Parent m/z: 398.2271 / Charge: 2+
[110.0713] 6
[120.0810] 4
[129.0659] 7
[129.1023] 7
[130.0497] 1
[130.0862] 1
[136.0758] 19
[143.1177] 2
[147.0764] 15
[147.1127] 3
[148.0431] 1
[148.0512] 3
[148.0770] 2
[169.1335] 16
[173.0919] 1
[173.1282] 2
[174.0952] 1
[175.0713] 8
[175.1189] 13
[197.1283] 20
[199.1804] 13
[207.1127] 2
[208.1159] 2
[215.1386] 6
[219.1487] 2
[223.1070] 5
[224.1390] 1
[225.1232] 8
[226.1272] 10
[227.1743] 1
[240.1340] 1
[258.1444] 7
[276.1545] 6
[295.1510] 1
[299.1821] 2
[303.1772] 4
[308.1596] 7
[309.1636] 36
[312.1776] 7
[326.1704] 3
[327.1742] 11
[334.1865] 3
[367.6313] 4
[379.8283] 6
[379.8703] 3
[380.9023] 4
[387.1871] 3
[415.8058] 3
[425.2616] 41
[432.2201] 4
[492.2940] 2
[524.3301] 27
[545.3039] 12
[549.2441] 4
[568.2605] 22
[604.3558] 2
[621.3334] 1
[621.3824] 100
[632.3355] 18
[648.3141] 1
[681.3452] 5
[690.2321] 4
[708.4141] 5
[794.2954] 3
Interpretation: SSPVLHR - 0.99
Mods: none
Precursor mass error: -0.3 ppm
Bond coverage: 6 of 6
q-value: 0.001
From protein: Drebrin (DBN1, Q16643)
Residues: 141-147
Precursor neutral mass: 794.440 Da
Residues whose order the peaks leave open: none
Labelled peaks: 175.1189 [y1], 312.1776 [y2], 425.2616 [y3], 524.3301 [y4], 621.3824 [y5], 708.4141 [y6], 175.0713 [b2], 621.3334 [b6], 295.1510 [y2-NH3], 604.3558 [y5-NH3], 147.0764 [a2], 169.1335 [int PV-CO], 197.1283 [int PV], 110.0713 [immonium H]

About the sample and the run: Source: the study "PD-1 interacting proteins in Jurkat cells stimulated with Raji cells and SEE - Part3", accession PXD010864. Sample organism: Homo sapiens. Sample details: strain: Jurkat T cells with Raji B cells; material: cell lysate; extract: Strep-Tactin affinity purification of PD-1 complexes. enzyme=trypsin. Recorded on Orbitrap Fusion Lumos. The peak lists were processed by MaxQuant, which moves fragments of known charge to their 1+ m/z.